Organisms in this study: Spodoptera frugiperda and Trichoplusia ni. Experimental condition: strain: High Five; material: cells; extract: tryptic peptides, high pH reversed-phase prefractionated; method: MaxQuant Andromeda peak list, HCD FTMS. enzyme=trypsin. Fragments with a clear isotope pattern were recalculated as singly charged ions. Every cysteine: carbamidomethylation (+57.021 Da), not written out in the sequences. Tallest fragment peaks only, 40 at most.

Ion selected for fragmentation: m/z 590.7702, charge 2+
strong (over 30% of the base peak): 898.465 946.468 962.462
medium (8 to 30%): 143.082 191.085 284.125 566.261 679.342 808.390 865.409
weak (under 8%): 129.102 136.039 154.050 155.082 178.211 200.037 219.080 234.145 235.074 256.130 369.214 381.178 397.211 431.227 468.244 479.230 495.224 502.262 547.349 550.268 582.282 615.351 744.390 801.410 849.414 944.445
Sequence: SMPGEIANM[+15.9949]SK
How sure: 0.99
Molecular formula: C47H81N13O18S2; Precursor error: -0.5 ppm; Backbone bonds with an ion: 8 of 10; Species: Trichoplusia ni; Neutral mass: 1179.526 Da
Peak annotations: 234.145 is y2 +SK, 381.178 is y3 +M[+15.9949], 495.224 is y4 +N, 566.261 is y5 +A, 679.342 is y6 +I, 808.390 is y7 +E, 865.409 is y8 +G, 962.462 is y9 +P, 219.080 is b2 +SM, 129.102 is y1-H2O, 431.227 is y4-CH4SO, 502.262 is y5-CH4SO, 615.351 is y6-CH4SO, 744.390 is y7-CH4SO, 801.410 is y8-CH4SO, 898.465 is y9-CH4SO, 944.445 is y9-H2O, 191.085 is a2, 155.082 is internal PG, 235.074 is internal M[+15.9949]S, 284.125 is internal PGE, 397.211 is internal PGEI, 468.244 is internal PGEIA